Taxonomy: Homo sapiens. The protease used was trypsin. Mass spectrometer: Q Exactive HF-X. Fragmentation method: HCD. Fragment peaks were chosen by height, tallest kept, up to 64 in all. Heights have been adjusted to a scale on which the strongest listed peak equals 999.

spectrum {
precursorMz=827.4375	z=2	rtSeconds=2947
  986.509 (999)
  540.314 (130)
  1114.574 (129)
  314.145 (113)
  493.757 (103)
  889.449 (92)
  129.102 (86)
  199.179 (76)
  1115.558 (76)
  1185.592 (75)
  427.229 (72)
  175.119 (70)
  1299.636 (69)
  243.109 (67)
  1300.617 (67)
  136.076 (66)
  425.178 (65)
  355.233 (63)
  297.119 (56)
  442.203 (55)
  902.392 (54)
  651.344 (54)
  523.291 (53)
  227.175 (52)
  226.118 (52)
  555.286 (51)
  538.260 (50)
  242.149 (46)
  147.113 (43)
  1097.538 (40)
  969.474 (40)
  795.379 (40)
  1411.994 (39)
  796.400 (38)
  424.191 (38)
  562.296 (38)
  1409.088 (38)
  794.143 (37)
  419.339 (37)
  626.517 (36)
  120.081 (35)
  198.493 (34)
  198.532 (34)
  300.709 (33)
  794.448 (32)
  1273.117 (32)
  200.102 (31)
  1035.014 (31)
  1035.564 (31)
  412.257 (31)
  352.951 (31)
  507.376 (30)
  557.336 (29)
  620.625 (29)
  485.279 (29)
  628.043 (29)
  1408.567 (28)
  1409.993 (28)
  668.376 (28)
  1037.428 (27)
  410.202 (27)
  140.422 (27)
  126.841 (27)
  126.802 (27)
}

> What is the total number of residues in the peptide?
Number of residues: 15.

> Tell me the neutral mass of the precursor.
1652.860 Da, obtained as 2 × (m/z − 1.00728).

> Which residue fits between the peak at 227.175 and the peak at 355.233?
Spacing 128.058 -> glutamine (Q), residue mass 128.059.

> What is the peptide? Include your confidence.
#1 LLQNAQPPMVTNTAR [secure, 99%]

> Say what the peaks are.
175.119 (y1); 199.179 (a2); 200.102 (int(AQ)); 226.118 (int(QP)); 227.175 (b2); 242.149 (int(LQ)); 243.109 (int(QN)); 314.145 (int(QNA)); 355.233 (b3); 427.229 (int(LQNA)); 442.203 (int(QNAQ)); 493.757 (y9(2+)); 523.291 (b5-NH3); 540.314 (b5); 562.296 (y5); 651.344 (b6-NH3); 668.376 (b6); 889.449 (y8); 969.474 (y9-NH3); 986.509 (y9); 1097.538 (y10-NH3); 1114.574 (y10); 1185.592 (y11); 1299.636 (y12)

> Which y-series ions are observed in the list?
y1, y5, y8, y9, y10, y11 and y12.

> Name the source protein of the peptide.
Fidgetin-like protein 1 (FIGNL1, Q6PIW4), residues 184 to 198.

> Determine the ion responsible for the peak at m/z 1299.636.
The signal at m/z 1299.636 corresponds to y12, namely the last 12 residues (NAQPPMVTNTAR), charge 1+.